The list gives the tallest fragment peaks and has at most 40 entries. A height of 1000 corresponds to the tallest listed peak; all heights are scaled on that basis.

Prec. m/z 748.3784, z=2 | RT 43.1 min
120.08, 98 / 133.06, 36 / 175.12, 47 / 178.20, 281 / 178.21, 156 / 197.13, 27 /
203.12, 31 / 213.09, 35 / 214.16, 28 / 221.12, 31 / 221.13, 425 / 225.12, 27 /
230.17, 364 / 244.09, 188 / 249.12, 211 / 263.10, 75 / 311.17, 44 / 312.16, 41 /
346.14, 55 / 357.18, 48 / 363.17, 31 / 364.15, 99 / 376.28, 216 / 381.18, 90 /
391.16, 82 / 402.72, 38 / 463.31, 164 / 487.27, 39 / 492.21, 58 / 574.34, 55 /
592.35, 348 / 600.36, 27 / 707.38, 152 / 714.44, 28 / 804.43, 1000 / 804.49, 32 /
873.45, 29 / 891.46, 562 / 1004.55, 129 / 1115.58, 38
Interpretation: TFDQLSPDESK[TMT6plex]
Confidence: 99%
Runners-up: n/a
Modified residues: a TMT 6/10/11-plex tag on K11
Elemental formula: C62[13C]4H103N14[15N]O24
Theoretical neutral mass: 1494.7405 Da
Precursor mass error: +1.2 ppm
From protein: Reticulocalbin-1 (Rcn1, Q05186)
Residues: 65-75
Taxon: Mus musculus
Observed mass: 1494.742 Da
Peak assignments: y(5) (804.43); y(6) (891.46); a(2) (221.13); whole tag (230.17); y(3) (592.35); y(1) (376.28); b(2) (249.12); internal-DQ (244.09); y(2) (463.31); y(4) (707.38); y(7) (1004.55); b(3) (364.15); imm F (120.08); internal-FDQ (391.16); internal-FD (263.10); b(4) (492.21); b(3)-18 (346.14); y(3)-18 (574.34); internal-DQL (357.18); y(8)-17 (1115.58); y(5)^2 (402.72); internal-PD (213.09); y(6)-18 (873.45)

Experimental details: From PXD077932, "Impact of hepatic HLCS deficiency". The sample under study is from Mus musculus. The proteins were cleaved with trypsin. Setup: Orbitrap Fusion Lumos, HCD.